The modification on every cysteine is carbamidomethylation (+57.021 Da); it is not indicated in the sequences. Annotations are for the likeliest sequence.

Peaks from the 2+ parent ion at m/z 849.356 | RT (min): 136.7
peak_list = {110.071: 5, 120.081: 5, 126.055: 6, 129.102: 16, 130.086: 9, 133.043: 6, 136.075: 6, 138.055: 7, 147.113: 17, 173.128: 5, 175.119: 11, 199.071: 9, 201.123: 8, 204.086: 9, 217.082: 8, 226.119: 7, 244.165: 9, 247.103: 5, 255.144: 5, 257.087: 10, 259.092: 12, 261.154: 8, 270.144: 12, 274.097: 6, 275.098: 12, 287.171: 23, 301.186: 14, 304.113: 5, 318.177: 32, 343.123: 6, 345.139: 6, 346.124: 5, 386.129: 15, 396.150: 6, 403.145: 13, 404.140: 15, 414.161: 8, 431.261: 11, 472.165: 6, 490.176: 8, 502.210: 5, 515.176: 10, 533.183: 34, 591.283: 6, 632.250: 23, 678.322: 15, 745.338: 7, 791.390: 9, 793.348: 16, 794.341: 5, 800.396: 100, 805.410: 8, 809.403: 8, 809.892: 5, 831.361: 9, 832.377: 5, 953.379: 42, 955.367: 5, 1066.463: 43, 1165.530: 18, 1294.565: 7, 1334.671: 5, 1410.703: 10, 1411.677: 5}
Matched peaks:
147.113: y1 +K
261.154: y2 +N
318.177: y3 +G
431.261: y4 +I
678.322: y6 +SC
793.348: y7 +D
953.379: y8 +C
1066.463: y9 +L
1165.530: y10 +V
1294.565: y11 +E
275.098: b3 +(+43.01)-SGS
404.140: b4 +E
533.183: b5 +E
632.250: b6 +V
745.338: b7 +L
129.102: y1-H2O
130.086: y1-NH3
257.087: b3-H2O
386.129: b4-H2O
515.176: b5-H2O
247.103: a3
199.071: int. SE-H2O
217.082: int. SE
259.092: int. EE
346.124: int. SEE
403.145: int. GSEE
133.043: C(cam) immonium
Plausible peptides: {"(+43.01)-SGSEEVLCDSCIGNK": "near certain, 99%"}
From protein: Tripartite motif-containing protein 29 (TRIM29, Q14134)
Residues: 166-180
Precursor neutral mass: 1696.697 Da

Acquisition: The biological material was derived from Homo sapiens. Conditions of this sample: material: cell line; strain: PEO4. The digestion used trypsin. The fragmentation method was HCD.